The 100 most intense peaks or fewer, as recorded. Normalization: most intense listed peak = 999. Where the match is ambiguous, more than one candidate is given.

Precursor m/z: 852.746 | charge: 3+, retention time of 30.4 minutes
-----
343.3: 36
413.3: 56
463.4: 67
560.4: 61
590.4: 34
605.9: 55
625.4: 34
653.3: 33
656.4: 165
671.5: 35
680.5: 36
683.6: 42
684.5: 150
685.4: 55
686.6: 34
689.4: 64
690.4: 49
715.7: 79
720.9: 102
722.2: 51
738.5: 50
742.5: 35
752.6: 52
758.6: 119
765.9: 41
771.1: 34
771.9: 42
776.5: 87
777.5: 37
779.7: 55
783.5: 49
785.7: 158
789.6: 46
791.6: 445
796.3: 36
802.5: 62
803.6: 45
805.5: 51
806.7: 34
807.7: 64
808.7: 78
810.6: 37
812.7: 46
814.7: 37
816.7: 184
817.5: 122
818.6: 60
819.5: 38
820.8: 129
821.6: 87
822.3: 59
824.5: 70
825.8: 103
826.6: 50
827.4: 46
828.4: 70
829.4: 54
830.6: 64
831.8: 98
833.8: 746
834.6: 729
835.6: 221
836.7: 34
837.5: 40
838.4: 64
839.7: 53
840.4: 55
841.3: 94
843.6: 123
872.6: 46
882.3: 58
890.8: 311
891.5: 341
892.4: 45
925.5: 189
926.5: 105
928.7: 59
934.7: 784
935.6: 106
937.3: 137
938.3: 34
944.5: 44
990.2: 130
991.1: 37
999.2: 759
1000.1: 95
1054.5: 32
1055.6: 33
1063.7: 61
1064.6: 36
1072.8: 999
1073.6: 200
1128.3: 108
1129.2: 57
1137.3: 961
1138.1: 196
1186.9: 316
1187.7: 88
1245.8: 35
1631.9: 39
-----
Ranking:
1) ALVEFESNPEETREPGSPPSVQ[+0.9840]R (90%)
Modifications: deamidation on Q22 | Molecular formula: C109H170N30O41 | Share of listed intensity explained: 59% | Cleavages seen: 14 of 22 | Source protein: Coiled-coil domain-containing protein 86 (CCDC86, Q9H6F5) | Residues: 31-53 | Measured neutral mass: 2555.216 Da | Residues the ladder does not order: A1-L2, T12-R13, G16-S17, P18-R23
Fragment annotation: 1072.8 y19++, 1137.3 y20++, 934.7 y17++, 999.2 y18++, 833.8 y15++, 791.6 y21+++, 1186.9 y21++, 890.8 b8 or y16++, 925.5 y9, 816.7 b14++, 656.4 y12++, 785.7 y14++, 684.5 y6, 937.3 b17++, 990.2 y18-H2O++, 758.6 b7-H2O or y20+++, 1128.3 y20-H2O++, 926.5 y9 isotope, 720.9 y13++, 776.5 b7, 828.4 y8, 689.4 b6, 560.4 b5, 413.3 b4, 685.4 y6 isotope, 872.6 b8-H2O, 1631.9 b14, 777.5 b7 isotope, 810.6 y8-H2O, 1245.8 b11, 671.5 b6-H2O, 1054.5 y10

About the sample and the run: organism=Homo sapiens. Experimental condition: strain: HEK293T; material: cells; treatment: bait: MALAT1-targeting guide RNA; method: CARPID proximity labelling, LC-MS/MS. The protein sample was treated with trypsin for digestion. Fragment tolerance: 0.5 m/z.